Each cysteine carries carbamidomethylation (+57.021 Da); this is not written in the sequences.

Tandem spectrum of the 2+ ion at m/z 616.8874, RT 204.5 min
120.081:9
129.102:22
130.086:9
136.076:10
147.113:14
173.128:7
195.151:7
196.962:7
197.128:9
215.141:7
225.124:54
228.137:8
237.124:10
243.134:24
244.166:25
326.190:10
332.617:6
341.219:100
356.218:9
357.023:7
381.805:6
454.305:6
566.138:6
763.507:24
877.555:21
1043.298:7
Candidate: (ac)-SLLNPVLLPPK (99%)
PTMs: acetylation on the N-terminus
Formula: C59H101N13O15
Measured neutral mass: 1231.760 Da
Residues whose order the peaks leave open: S1-L2, P5-L7
Matched peaks: 341.219 = y3; 225.124 = b2-H2O; 244.166 = y2; 763.507 = y7; 243.134 = b2; 129.102 = y1-H2O; 877.555 = y8; 147.113 = y1; 356.218 = b3; 130.086 = y1-NH3; 197.128 = internal-PV; 228.137 = internal-LN; 215.141 = a2; 454.305 = y4

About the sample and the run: Taxon: Homo sapiens. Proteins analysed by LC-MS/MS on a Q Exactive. Sample details: method: Q Exactive, LC-MS/MS. Digestion enzyme: trypsin. The fragments were produced by HCD.